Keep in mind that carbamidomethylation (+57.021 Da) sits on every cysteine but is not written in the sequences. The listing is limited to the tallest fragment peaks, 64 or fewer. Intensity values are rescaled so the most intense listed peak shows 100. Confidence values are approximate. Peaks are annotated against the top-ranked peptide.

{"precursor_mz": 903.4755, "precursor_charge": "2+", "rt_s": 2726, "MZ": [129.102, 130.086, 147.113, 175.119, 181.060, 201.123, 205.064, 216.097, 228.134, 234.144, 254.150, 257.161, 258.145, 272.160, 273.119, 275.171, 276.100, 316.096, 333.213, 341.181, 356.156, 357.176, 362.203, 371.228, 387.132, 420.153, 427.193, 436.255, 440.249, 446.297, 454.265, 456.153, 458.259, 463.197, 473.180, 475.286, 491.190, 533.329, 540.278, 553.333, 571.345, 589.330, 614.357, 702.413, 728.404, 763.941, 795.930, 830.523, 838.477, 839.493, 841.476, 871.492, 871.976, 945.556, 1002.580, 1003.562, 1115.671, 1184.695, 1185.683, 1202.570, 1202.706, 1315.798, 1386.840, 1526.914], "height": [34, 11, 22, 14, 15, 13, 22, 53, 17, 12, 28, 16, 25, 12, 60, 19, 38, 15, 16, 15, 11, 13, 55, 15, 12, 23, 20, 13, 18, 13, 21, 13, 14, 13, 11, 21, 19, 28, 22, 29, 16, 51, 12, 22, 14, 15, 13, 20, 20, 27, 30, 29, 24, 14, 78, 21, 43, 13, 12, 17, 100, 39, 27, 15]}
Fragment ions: y(1) +K = 147.11, y(2) +Q = 275.17, y(3) +S = 362.20, y(4) +L = 475.29, y(5) +N = 589.33, y(6) +I = 702.41, y(15)++ = 795.93, b(2) +SQ = 216.10, b(3) +G = 273.12, b(4) +M(ox) = 420.15, b(5) +A = 491.19, y(1)-H2O = 129.10, y(1)-NH3 = 130.09, y(2)-H2O = 257.16, y(2)-NH3 = 258.15, y(4)-NH3 = 458.26, b(4)-CH4SO = 356.16, b(5)-CH4SO = 427.19, b(5)-H2O = 473.18, b(6)-CH4SO = 540.28, a(5) = 463.20, ALS-H2O internal = 254.15, ALS internal = 272.16, GM(ox)A internal = 276.10, LSLG internal = 371.23
Best candidate: SQGM(ox)ALSLGDKINLSQK
Confidence: 0.99
Formula: C75H132N22O27S; Calculated mass: 1804.9353 Da; Protein: Coatomer subunit beta (COPB1, P53618); Protein positions: 933-949

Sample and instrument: The origin of the sample is Homo sapiens. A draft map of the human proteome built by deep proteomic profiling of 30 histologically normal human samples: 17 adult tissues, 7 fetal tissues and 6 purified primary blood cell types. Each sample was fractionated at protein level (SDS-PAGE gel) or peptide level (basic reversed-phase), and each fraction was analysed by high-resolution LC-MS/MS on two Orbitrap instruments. Proteins were cut into peptides with trypsin. The technique used to fragment the peptides was HCD.